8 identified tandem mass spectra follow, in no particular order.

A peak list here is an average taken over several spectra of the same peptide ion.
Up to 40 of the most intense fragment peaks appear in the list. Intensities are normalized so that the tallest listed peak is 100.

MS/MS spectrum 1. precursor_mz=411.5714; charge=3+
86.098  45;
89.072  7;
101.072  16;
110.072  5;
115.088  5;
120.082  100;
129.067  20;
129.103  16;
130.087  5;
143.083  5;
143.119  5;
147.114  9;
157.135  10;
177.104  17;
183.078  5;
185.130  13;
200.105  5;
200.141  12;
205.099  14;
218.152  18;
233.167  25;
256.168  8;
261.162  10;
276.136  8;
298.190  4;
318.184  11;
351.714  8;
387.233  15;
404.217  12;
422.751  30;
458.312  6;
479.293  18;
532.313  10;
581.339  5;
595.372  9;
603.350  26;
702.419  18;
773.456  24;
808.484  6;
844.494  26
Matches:
#1 AGFLAAVAKGEAK - very high, 99%
Monoisotopic mass: 1231.6925 Da; Explained intensity: 92%; Cleavages seen: 11 of 12
Fragment annotation:
86.098  45 = immonium L/I;
89.072  7 = n/a;
101.072  16 = a2;
110.072  5 = n/a;
115.088  5 = AA-CO internal;
120.082  100 = immonium F;
129.067  20 = b2;
129.103  16 = y1-H2O;
130.087  5 = y1-NH3;
143.083  5 = AA internal;
143.119  5 = n/a;
147.114  9 = y1;
157.135  10 = LA-CO internal;
177.104  17 = GF-CO internal;
183.078  5 = n/a;
185.130  13 = LA internal;
200.105  5 = n/a;
200.141  12 = y2-H2O;
205.099  14 = GF internal;
218.152  18 = y2;
233.167  25 = FL-CO internal;
256.168  8 = LAA internal;
261.162  10 = FL internal;
276.136  8 = b3;
298.190  4 = n/a;
318.184  11 = GFL internal;
351.714  8 = y7 2+;
387.233  15 = y8 2+;
404.217  12 = y4;
422.751  30 = y9 2+;
458.312  6 = n/a;
479.293  18 = y10 2+;
532.313  10 = y5;
581.339  5 = y12 2+;
595.372  9 = n/a;
603.350  26 = y6;
702.419  18 = y7;
773.456  24 = y8;
808.484  6 = n/a;
844.494  26 = y9

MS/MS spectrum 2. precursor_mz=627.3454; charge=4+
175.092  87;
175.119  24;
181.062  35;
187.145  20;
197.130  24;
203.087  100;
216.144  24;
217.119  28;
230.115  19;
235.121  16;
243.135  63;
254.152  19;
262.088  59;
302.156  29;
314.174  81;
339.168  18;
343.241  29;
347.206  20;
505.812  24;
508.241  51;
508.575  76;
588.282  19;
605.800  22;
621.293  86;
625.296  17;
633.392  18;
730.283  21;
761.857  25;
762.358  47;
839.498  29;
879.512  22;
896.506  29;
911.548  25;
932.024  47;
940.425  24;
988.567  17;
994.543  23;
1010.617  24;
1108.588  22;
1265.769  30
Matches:
#1 AMVAGTLANFQHPTLKHNLTTLK - high, 90%
Monoisotopic mass: 2505.3526 Da; Explained intensity: 29%; Cleavages seen: 6 of 22
Fragment annotation:
175.092  87 = a2;
175.119  24 = n/a;
181.062  35 = n/a;
187.145  20 = n/a;
197.130  24 = n/a;
203.087  100 = b2;
216.144  24 = n/a;
217.119  28 = n/a;
230.115  19 = AGT internal;
235.121  16 = n/a;
243.135  63 = n/a;
254.152  19 = n/a;
262.088  59 = n/a;
302.156  29 = b3;
314.174  81 = n/a;
339.168  18 = n/a;
343.241  29 = y3-H2O;
347.206  20 = n/a;
505.812  24 = n/a;
508.241  51 = n/a;
508.575  76 = n/a;
588.282  19 = n/a;
605.800  22 = n/a;
621.293  86 = n/a;
625.296  17 = n/a;
633.392  18 = y11 2+;
730.283  21 = n/a;
761.857  25 = n/a;
762.358  47 = n/a;
839.498  29 = n/a;
879.512  22 = n/a;
896.506  29 = y15 2+;
911.548  25 = n/a;
932.024  47 = y16 2+;
940.425  24 = n/a;
988.567  17 = y17 2+;
994.543  23 = n/a;
1010.617  24 = n/a;
1108.588  22 = n/a;
1265.769  30 = y11

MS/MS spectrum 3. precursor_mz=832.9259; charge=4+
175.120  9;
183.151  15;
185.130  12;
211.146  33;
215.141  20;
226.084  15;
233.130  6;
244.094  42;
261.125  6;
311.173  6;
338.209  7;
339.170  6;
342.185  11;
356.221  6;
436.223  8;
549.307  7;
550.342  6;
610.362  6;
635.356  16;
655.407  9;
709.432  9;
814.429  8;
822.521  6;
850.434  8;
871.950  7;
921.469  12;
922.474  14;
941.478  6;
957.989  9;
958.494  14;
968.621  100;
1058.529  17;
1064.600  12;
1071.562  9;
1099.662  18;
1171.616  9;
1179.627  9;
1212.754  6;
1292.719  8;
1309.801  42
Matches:
#1 ALSWSLGRAEPYEIDELNILHATMLAMQR - high, 90%
Monoisotopic mass: 3327.6744 Da; Explained intensity: 16%; Cleavages seen: 7 of 28
Fragment annotation:
175.120  9 = y1;
183.151  15 = n/a;
185.130  12 = b2;
211.146  33 = n/a;
215.141  20 = n/a;
226.084  15 = n/a;
233.130  6 = n/a;
244.094  42 = n/a;
261.125  6 = n/a;
311.173  6 = n/a;
338.209  7 = n/a;
339.170  6 = n/a;
342.185  11 = n/a;
356.221  6 = n/a;
436.223  8 = n/a;
549.307  7 = n/a;
550.342  6 = n/a;
610.362  6 = n/a;
635.356  16 = n/a;
655.407  9 = n/a;
709.432  9 = n/a;
814.429  8 = n/a;
822.521  6 = n/a;
850.434  8 = y7;
871.950  7 = n/a;
921.469  12 = y8;
922.474  14 = y8 13C;
941.478  6 = n/a;
957.989  9 = n/a;
958.494  14 = n/a;
968.621  100 = n/a;
1058.529  17 = y9;
1064.600  12 = n/a;
1071.562  9 = b10;
1099.662  18 = n/a;
1171.616  9 = y10;
1179.627  9 = n/a;
1212.754  6 = n/a;
1292.719  8 = n/a;
1309.801  42 = n/a

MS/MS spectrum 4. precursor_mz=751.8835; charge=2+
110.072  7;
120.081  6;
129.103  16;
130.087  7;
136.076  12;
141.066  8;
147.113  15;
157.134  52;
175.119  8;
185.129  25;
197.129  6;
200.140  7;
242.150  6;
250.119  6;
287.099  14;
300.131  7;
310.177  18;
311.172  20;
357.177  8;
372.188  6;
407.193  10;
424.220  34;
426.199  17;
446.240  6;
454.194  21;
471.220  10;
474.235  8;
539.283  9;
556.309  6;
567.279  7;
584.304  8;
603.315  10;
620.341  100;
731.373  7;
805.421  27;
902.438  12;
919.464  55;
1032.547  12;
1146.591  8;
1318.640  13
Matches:
#1 ALGDNINGQPVNYK - very high, 99%
Monoisotopic mass: 1501.7525 Da; Explained intensity: 88%; Cleavages seen: 10 of 13
Fragment annotation:
110.072  7 = n/a;
120.081  6 = n/a;
129.103  16 = y1-H2O;
130.087  7 = y1-NH3;
136.076  12 = immonium Y;
141.066  8 = n/a;
147.113  15 = y1;
157.134  52 = a2;
175.119  8 = n/a;
185.129  25 = b2;
197.129  6 = PV internal;
200.140  7 = n/a;
242.150  6 = b3;
250.119  6 = n/a;
287.099  14 = GDN internal;
300.131  7 = NGQ internal;
310.177  18 = y2;
311.172  20 = PVN internal;
357.177  8 = b4;
372.188  6 = n/a;
407.193  10 = y3-NH3;
424.220  34 = y3;
426.199  17 = n/a;
446.240  6 = n/a;
454.194  21 = b5-NH3;
471.220  10 = b5;
474.235  8 = PVNY internal;
539.283  9 = n/a;
556.309  6 = a6;
567.279  7 = b6-NH3;
584.304  8 = b6;
603.315  10 = y5-NH3;
620.341  100 = y5;
731.373  7 = y6-NH3;
805.421  27 = y7;
902.438  12 = y8-NH3;
919.464  55 = y8;
1032.547  12 = y9;
1146.591  8 = y10;
1318.640  13 = y12

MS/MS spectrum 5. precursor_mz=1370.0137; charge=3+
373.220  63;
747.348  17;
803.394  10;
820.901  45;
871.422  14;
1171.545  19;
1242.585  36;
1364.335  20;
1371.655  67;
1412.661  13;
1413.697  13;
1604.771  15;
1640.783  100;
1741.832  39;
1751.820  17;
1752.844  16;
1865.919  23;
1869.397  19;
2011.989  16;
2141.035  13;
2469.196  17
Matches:
#1 ANISDSYVLLRDGEAFLFGANITPMAVASTHVVC(cam)DPTR - high, 90%
Monoisotopic mass: 4107.0194 Da; Explained intensity: 73%; Cleavages seen: 10 of 37
Fragment annotation:
373.220  63 = y3;
747.348  17 = y6;
803.394  10 = n/a;
820.901  45 = y15 2+;
871.422  14 = y16 2+;
1171.545  19 = y10;
1242.585  36 = y11;
1364.335  20 = parent-NH3 3+;
1371.655  67 = n/a;
1412.661  13 = y13;
1413.697  13 = n/a;
1604.771  15 = b15;
1640.783  100 = y15;
1741.832  39 = y16;
1751.820  17 = b16;
1752.844  16 = b16 13C;
1865.919  23 = n/a;
1869.397  19 = n/a;
2011.989  16 = b18;
2141.035  13 = n/a;
2469.196  17 = n/a

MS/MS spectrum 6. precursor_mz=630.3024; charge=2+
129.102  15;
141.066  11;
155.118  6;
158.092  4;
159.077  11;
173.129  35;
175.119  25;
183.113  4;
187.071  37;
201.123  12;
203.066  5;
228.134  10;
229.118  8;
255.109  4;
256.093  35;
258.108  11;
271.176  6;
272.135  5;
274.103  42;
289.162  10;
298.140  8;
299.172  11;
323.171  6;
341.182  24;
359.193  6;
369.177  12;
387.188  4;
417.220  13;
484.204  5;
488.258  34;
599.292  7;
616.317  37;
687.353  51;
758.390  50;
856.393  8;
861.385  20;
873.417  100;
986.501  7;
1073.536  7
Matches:
#1 ADSIDAAQAQNR - very high, 99%
Monoisotopic mass: 1258.5902 Da; Explained intensity: 83%; Cleavages seen: 10 of 11
Fragment annotation:
129.102  15 = n/a;
141.066  11 = n/a;
155.118  6 = n/a;
158.092  4 = y1-NH3;
159.077  11 = a2;
173.129  35 = SI-CO internal;
175.119  25 = y1;
183.113  4 = SI-H2O internal;
187.071  37 = b2;
201.123  12 = SI internal;
203.066  5 = DS internal;
228.134  10 = n/a;
229.118  8 = ID internal;
255.109  4 = n/a;
256.093  35 = b3-H2O;
258.108  11 = DAA internal;
271.176  6 = n/a;
272.135  5 = y2-NH3;
274.103  42 = b3;
289.162  10 = y2;
298.140  8 = n/a;
299.172  11 = n/a;
323.171  6 = n/a;
341.182  24 = n/a;
359.193  6 = a4;
369.177  12 = b4-H2O;
387.188  4 = b4;
417.220  13 = y3;
484.204  5 = b5-H2O;
488.258  34 = y4;
599.292  7 = y5-NH3;
616.317  37 = y5;
687.353  51 = y6;
758.390  50 = y7;
856.393  8 = y8-NH3;
861.385  20 = n/a;
873.417  100 = y8;
986.501  7 = y9;
1073.536  7 = y10

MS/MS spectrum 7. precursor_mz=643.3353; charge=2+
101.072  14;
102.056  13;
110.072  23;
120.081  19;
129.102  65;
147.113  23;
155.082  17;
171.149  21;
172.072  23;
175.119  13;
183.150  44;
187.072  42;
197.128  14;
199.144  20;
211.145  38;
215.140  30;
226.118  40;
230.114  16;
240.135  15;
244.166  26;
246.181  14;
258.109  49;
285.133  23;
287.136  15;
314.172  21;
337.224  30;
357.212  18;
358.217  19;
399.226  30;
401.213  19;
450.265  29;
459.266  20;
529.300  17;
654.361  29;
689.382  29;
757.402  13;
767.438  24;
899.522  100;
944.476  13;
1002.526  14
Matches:
#1 ADAEPLAEATGLK - high, 90%
Monoisotopic mass: 1284.6561 Da; Explained intensity: 37%; Cleavages seen: 5 of 12
Fragment annotation:
101.072  14 = n/a;
102.056  13 = immonium E;
110.072  23 = n/a;
120.081  19 = n/a;
129.102  65 = y1-H2O;
147.113  23 = y1;
155.082  17 = n/a;
171.149  21 = n/a;
172.072  23 = n/a;
175.119  13 = n/a;
183.150  44 = n/a;
187.072  42 = b2;
197.128  14 = n/a;
199.144  20 = n/a;
211.145  38 = n/a;
215.140  30 = n/a;
226.118  40 = n/a;
230.114  16 = a3;
240.135  15 = n/a;
244.166  26 = n/a;
246.181  14 = n/a;
258.109  49 = b3;
285.133  23 = n/a;
287.136  15 = n/a;
314.172  21 = LAE internal;
337.224  30 = n/a;
357.212  18 = n/a;
358.217  19 = n/a;
399.226  30 = n/a;
401.213  19 = n/a;
450.265  29 = y9 2+;
459.266  20 = n/a;
529.300  17 = n/a;
654.361  29 = n/a;
689.382  29 = y7;
757.402  13 = n/a;
767.438  24 = n/a;
899.522  100 = y9;
944.476  13 = n/a;
1002.526  14 = n/a

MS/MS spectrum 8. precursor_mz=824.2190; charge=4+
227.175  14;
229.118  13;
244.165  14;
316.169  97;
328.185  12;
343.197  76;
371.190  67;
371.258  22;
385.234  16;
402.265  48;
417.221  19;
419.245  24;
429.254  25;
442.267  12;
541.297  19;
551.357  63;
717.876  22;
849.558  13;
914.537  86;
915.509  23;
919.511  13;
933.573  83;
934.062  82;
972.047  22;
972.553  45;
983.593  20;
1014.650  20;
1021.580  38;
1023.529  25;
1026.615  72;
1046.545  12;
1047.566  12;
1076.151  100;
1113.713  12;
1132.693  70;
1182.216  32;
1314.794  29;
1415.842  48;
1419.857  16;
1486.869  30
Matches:
#1 AADIVADAGM(ox)VIVSVPIHVTEQVIGKLPPLPK - high, 90%
Monoisotopic mass: 3292.8469 Da; Explained intensity: 50%; Cleavages seen: 11 of 31
Fragment annotation:
227.175  14 = n/a;
229.118  13 = n/a;
244.165  14 = y2;
316.169  97 = n/a;
328.185  12 = DIV internal;
343.197  76 = a4;
371.190  67 = b4;
371.258  22 = n/a;
385.234  16 = n/a;
402.265  48 = n/a;
417.221  19 = GM(ox)VI internal;
419.245  24 = n/a;
429.254  25 = n/a;
442.267  12 = n/a;
541.297  19 = b6;
551.357  63 = y5;
717.876  22 = n/a;
849.558  13 = y8;
914.537  86 = n/a;
915.509  23 = n/a;
919.511  13 = n/a;
933.573  83 = y17 2+;
934.062  82 = y17 2+ 13C;
972.047  22 = n/a;
972.553  45 = n/a;
983.593  20 = n/a;
1014.650  20 = n/a;
1021.580  38 = n/a;
1023.529  25 = n/a;
1026.615  72 = y19 2+;
1046.545  12 = n/a;
1047.566  12 = n/a;
1076.151  100 = y20 2+;
1113.713  12 = n/a;
1132.693  70 = y21 2+;
1182.216  32 = y22 2+;
1314.794  29 = n/a;
1415.842  48 = n/a;
1419.857  16 = y13;
1486.869  30 = n/a

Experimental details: Organism(s): Escherichia coli. Fragmentation was carried out by HCD.